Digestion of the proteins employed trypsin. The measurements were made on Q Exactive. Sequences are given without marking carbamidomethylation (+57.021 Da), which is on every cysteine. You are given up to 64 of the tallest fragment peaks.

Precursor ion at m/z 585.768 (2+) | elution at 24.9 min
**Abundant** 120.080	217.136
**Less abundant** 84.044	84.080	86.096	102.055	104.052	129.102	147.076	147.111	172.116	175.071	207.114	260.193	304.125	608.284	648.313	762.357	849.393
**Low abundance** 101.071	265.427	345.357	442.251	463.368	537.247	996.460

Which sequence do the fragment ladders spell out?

Precursor m/z = 585.768, charge = 2+, neutral mass = 1169.521 Da.

Beginning at water plus a proton (19.018), read the y ions from the C-terminus:
y1 147.111: +128.093 = K
y2 260.193: +113.082 = L/I
y? 648.313: +388.120 = unidentified residues
y? 762.357: +114.044 = N
y? 849.393: +87.036 = S
y? 996.460: +147.067 = F
Intact peptide (MH+) less the final y ion: 174.07 = maybe S + S

From these steps alone: <174.07>FSN<388.120>LK. Leu and Ile weigh the same, so both are written L.

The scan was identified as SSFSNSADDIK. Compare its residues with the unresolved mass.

The gap of 174.07 is SS, calculated 174.064.
The gap of 388.120 is SADD, calculated 388.123.
Its calculated mass is 1169.520 Da, and the precursor gives 1169.521.

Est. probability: 99%
Fragment annotation: 147.111 -> y1 +K; 260.193 -> y2 +I; 648.313 -> y6; 762.357 -> y7 +N; 849.393 -> y8 +S; 996.460 -> y9 +F; 175.071 -> b2 +SS; 129.102 -> y1-H2O; 304.125 -> b3-H2O; 147.076 -> a2; 84.080 -> Imm-K-NH3; 86.096 -> Imm-L/I; 120.080 -> Imm-F